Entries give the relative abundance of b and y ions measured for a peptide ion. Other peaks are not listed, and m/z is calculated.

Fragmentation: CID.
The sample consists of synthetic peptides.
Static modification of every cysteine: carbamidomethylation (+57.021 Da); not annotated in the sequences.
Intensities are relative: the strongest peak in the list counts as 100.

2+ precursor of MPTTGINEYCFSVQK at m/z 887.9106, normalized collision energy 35
```
Ion at 275.1714, int. 4 y(2)
Ion at 330.1482, int. 6 b(3)
Ion at 374.2398, int. 7 y(3)
Ion at 431.1959, int. 4 b(4)
Ion at 461.2718, int. 17 y(4)
Ion at 466.2207, int. 1 y(7)^2+
Ion at 488.2173, int. 5 b(5)
Ion at 587.7635, int. 2 y(9)^2+
Ion at 601.3014, int. 20 b(6)
Ion at 608.3402, int. 15 y(5)
Ion at 644.3055, int. 5 y(10)^2+
Ion at 672.8163, int. 4 y(11)^2+
Ion at 715.3444, int. 11 b(7)
Ion at 723.3401, int. 6 y(12)^2+
Ion at 768.3709, int. 30 y(6)
Ion at 773.8640, int. 12 y(13)^2+
Ion at 822.3903, int. 80 y(14)^2+
Ion at 844.3869, int. 31 b(8)
Ion at 931.4342, int. 49 y(7)
Ion at 1007.4503, int. 8 b(9)
Ion at 1060.4768, int. 33 y(8)
Ion at 1167.4810, int. 5 b(10)
Ion at 1174.5198, int. 100 y(9)
Ion at 1287.6038, int. 22 y(10)
Ion at 1314.5493, int. 8 b(11)
Ion at 1344.6252, int. 54 y(11)
Ion at 1401.5813, int. 6 b(12)
Ion at 1445.6730, int. 30 y(12)
Ion at 1500.6498, int. 12 b(13)
Ion at 1546.7206, int. 13 y(13)
Ion at 1628.7084, int. 8 b(14)
Ion at 1643.7734, int. 3 y(14)
```

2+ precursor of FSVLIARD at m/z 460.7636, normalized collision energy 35
```
Ion at 134.0448, int. 2 y(1)
Ion at 235.1077, int. 30 b(2)
Ion at 290.1459, int. 16 y(2)
Ion at 294.1792, int. 3 y(5)^2+
Ion at 334.1761, int. 20 b(3)
Ion at 343.7134, int. 13 y(6)^2+
Ion at 361.1830, int. 86 y(3)
Ion at 387.2294, int. 3 y(7)^2+
Ion at 394.2449, int. 45 b(7)^2+
Ion at 447.2602, int. 54 b(4)
Ion at 474.2671, int. 100 y(4)
Ion at 560.3442, int. 30 b(5)
Ion at 587.3511, int. 91 y(5)
Ion at 631.3813, int. 8 b(6)
Ion at 686.4196, int. 64 y(6)
Ion at 773.4516, int. 15 y(7)
Ion at 787.4825, int. 10 b(7)
```

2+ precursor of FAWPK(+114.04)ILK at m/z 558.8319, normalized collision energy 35
```
Ion at 219.1128, int. 8 b(2)
Ion at 260.1969, int. 3 y(2)
Ion at 356.7394, int. 2 y(5)^2+
Ion at 373.2809, int. 3 y(3)
Ion at 405.1921, int. 16 b(3)
Ion at 449.7791, int. 100 y(6)^2+
Ion at 485.2976, int. 4 y(7)^2+
Ion at 485.7791, int. 1 b(7)^2+
Ion at 502.2449, int. 4 b(4)
Ion at 615.4188, int. 2 y(4)
Ion at 712.4716, int. 71 y(5)
Ion at 744.3828, int. 2 b(5)
Ion at 857.4669, int. 2 b(6)
Ion at 898.5509, int. 18 y(6)
Ion at 969.5880, int. 3 y(7)
Ion at 970.5509, int. 5 b(7)
```

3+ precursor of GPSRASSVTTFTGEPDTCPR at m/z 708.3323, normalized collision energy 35
```
Ion at 272.1717, int. 4 y(2)
Ion at 278.6455, int. 1 b(6)^2+
Ion at 373.1685, int. 23 y(6)^2+
Ion at 398.2146, int. 2 b(4)
Ion at 432.2024, int. 6 y(3)
Ion at 437.6898, int. 3 y(7)^2+
Ion at 466.2005, int. 1 y(8)^2+
Ion at 469.2518, int. 2 b(5)
Ion at 472.7434, int. 5 b(10)^2+
Ion at 516.7244, int. 10 y(9)^2+
Ion at 533.2501, int. 9 y(4)
Ion at 546.2776, int. 7 b(11)^2+
Ion at 556.2838, int. 2 b(6)
Ion at 590.2586, int. 5 y(10)^2+
Ion at 596.8015, int. 10 b(12)^2+
Ion at 625.3122, int. 8 b(13)^2+
Ion at 640.7824, int. 5 y(11)^2+
Ion at 643.3158, int. 2 b(7)
Ion at 648.2770, int. 7 y(5)
Ion at 689.8335, int. 100 b(14)^2+
Ion at 691.3063, int. 22 y(12)^2+
Ion at 738.3599, int. 2 b(15)^2+
Ion at 742.3842, int. 6 b(8)
Ion at 745.3298, int. 91 y(6)
Ion at 784.3565, int. 2 y(14)^2+
Ion at 795.8734, int. 3 b(16)^2+
Ion at 843.4319, int. 5 b(9)
Ion at 846.3972, int. 4 b(17)^2+
Ion at 863.3911, int. 1 y(16)^2+
Ion at 874.3723, int. 11 y(7)
Ion at 926.4125, int. 7 b(18)^2+
Ion at 931.3938, int. 33 y(8)
Ion at 944.4796, int. 5 b(10)
Ion at 974.9389, int. 2 b(19)^2+
Ion at 1032.4415, int. 14 y(9)
Ion at 1033.4840, int. 9 y(19)^2+
Ion at 1091.5480, int. 6 b(11)
Ion at 1179.5099, int. 3 y(10)
Ion at 1249.6172, int. 1 b(13)
Ion at 1280.5576, int. 1 y(11)
Ion at 1378.6598, int. 7 b(14)
```

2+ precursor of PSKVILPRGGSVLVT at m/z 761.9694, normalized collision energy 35
```
Ion at 313.1870, int. 3 b(3)
Ion at 394.7349, int. 3 y(8)^2+
Ion at 412.2554, int. 6 b(4)
Ion at 525.3395, int. 6 b(5)
Ion at 546.8298, int. 1 b(11)^2+
Ion at 596.3641, int. 4 b(12)^2+
Ion at 632.3614, int. 2 y(7)
Ion at 638.4236, int. 17 b(6)
Ion at 652.9061, int. 21 b(13)^2+
Ion at 669.9270, int. 4 y(13)^2+
Ion at 702.4403, int. 100 b(14)^2+
Ion at 713.4431, int. 2 y(14)^2+
Ion at 735.4763, int. 2 b(7)
Ion at 885.5153, int. 25 y(9)
Ion at 998.5993, int. 14 y(10)
Ion at 1092.6523, int. 1 b(11)
Ion at 1111.6833, int. 16 y(11)
Ion at 1191.7208, int. 2 b(12)
Ion at 1210.7518, int. 6 y(12)
Ion at 1304.8049, int. 2 b(13)
```

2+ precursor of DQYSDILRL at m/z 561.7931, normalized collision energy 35
```
Ion at 244.0928, int. 37 b(2)
Ion at 288.2030, int. 23 y(2)
Ion at 401.2871, int. 20 y(3)
Ion at 407.1561, int. 15 b(3)
Ion at 440.2504, int. 9 y(7)^2+
Ion at 494.1881, int. 8 b(4)
Ion at 496.2458, int. 100 b(8)^2+
Ion at 504.2797, int. 3 y(8)^2+
Ion at 514.3712, int. 9 y(4)
Ion at 609.2151, int. 4 b(5)
Ion at 629.3981, int. 12 y(5)
Ion at 716.4301, int. 40 y(6)
Ion at 722.2991, int. 10 b(6)
Ion at 835.3832, int. 15 b(7)
Ion at 879.4935, int. 66 y(7)
Ion at 991.4843, int. 8 b(8)
```

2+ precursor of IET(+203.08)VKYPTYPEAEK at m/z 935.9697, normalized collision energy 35
```
Ion at 347.1925, int. 6 y(3)
Ion at 476.2351, int. 1 y(4)
Ion at 547.2610, int. 1 b(3)
Ion at 573.2878, int. 38 y(5)
Ion at 613.3086, int. 8 y(10)^2+
Ion at 649.8293, int. 1 b(9)^2+
Ion at 662.8428, int. 3 y(11)^2+
Ion at 736.3512, int. 12 y(6)
Ion at 774.4244, int. 2 b(5)
Ion at 814.9063, int. 19 y(12)^2+
Ion at 837.3989, int. 5 y(7)
Ion at 862.9169, int. 2 b(13)^2+
Ion at 879.4276, int. 3 y(13)^2+
Ion at 1097.5150, int. 100 y(9)
Ion at 1135.5881, int. 1 b(8)
Ion at 1225.6100, int. 30 y(10)
Ion at 1298.6515, int. 1 b(9)
Ion at 1324.6783, int. 8 y(11)
Ion at 1524.7468, int. 2 b(11)
Ion at 1724.8265, int. 2 b(13)
```

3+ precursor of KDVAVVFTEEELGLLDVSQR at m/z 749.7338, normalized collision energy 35
```
Ion at 303.1775, int. 17 y(2)
Ion at 343.1976, int. 2 b(3)
Ion at 390.2096, int. 49 y(3)
Ion at 414.2347, int. 4 b(4)
Ion at 415.7402, int. 2 y(7)^2+
Ion at 444.2509, int. 3 y(8)^2+
Ion at 489.2780, int. 24 y(4)
Ion at 495.2687, int. 2 b(9)^2+
Ion at 500.7929, int. 5 y(9)^2+
Ion at 513.3031, int. 19 b(5)
Ion at 559.7900, int. 2 b(10)^2+
Ion at 565.3142, int. 2 y(10)^2+
Ion at 604.3049, int. 100 y(5)
Ion at 612.3715, int. 15 b(6)
Ion at 624.3113, int. 8 b(11)^2+
Ion at 629.8355, int. 2 y(11)^2+
Ion at 680.8534, int. 13 b(12)^2+
Ion at 694.3568, int. 4 y(12)^2+
Ion at 709.3641, int. 13 b(13)^2+
Ion at 717.3890, int. 77 y(6)
Ion at 759.4399, int. 8 b(7)
Ion at 765.9061, int. 15 b(14)^2+
Ion at 818.4149, int. 7 y(14)^2+
Ion at 822.4482, int. 58 b(15)^2+
Ion at 830.4730, int. 20 y(7)
Ion at 860.4876, int. 5 b(8)
Ion at 867.9491, int. 5 y(15)^2+
Ion at 879.9617, int. 76 b(16)^2+
Ion at 887.4945, int. 46 y(8)
Ion at 917.4833, int. 2 y(16)^2+
Ion at 929.4958, int. 68 b(17)^2+
Ion at 953.0018, int. 2 y(17)^2+
Ion at 973.0118, int. 54 b(18)^2+
Ion at 989.5302, int. 4 b(9)
Ion at 1000.5786, int. 10 y(9)
Ion at 1002.5360, int. 4 y(18)^2+
Ion at 1037.0411, int. 29 b(19)^2+
Ion at 1060.0496, int. 3 y(19)^2+
Ion at 1118.5729, int. 1 b(10)
Ion at 1129.6212, int. 1 y(10)
Ion at 1247.6154, int. 7 b(11)
Ion at 1360.6995, int. 2 b(12)
Ion at 1417.7209, int. 3 b(13)
Ion at 1530.8051, int. 1 b(14)
```